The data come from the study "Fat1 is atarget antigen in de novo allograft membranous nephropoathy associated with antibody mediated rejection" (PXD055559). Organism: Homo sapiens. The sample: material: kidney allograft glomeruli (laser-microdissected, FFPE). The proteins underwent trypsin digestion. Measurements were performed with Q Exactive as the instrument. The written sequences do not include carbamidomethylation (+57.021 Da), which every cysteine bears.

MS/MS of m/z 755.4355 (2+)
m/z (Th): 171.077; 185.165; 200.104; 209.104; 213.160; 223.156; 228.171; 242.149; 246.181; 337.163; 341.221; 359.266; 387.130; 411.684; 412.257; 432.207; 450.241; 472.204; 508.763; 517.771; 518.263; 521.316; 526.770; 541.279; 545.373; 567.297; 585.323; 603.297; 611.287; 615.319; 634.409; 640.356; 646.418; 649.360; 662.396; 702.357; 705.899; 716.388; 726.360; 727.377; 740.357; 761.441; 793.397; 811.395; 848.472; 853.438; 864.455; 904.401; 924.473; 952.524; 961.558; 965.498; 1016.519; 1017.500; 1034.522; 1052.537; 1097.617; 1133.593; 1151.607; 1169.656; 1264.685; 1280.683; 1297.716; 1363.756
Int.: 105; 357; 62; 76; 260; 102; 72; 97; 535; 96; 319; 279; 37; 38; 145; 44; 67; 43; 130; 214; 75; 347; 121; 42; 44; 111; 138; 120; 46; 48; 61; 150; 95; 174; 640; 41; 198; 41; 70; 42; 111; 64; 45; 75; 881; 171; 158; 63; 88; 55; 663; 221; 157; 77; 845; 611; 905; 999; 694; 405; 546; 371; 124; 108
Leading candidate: VLQAHISDTSVIVK - 0.99
PTMs: none
Elemental formula: C67H116N18O21
Monoisotopic mass: 1508.8562 Da
Precursor error: +0.1 ppm
Intensity explained: 78%
Backbone bonds with an ion: 13 of 13
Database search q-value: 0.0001
Neutral mass: 1508.856 Da
Order not fixed by the main ion series: none
Annotated peaks: 185.165: a2+, 200.104: int. QA, 209.104: int. AH, 213.160: b2+, 228.171: y2-H2O+, 242.149: int. LQ, 246.181: y2+, 337.163: int. QAH, 341.221: b3+, 359.266: y3+, 412.257: b4+, 517.771: b10-H2O++, 518.263: b10-NH3++, 526.770: b10++, 545.373: y5+, 567.297: b11-H2O++, 585.323: y11++, 634.409: a6+, 640.356: y12-H2O++, 646.418: y6+, 649.360: y12++, 662.396: b6+, 705.899: y13++, 761.441: y7+, 848.472: y8+, 864.455: b8+, 961.558: y9+, 965.498: b9+, 1034.522: b10-H2O+, 1052.537: b10+, 1133.593: b11-H2O+, 1151.607: b11+, 1169.656: y11+, 1264.685: b12+, 1280.683: y12-NH3+, 1297.716: y12+, 1363.756: b13+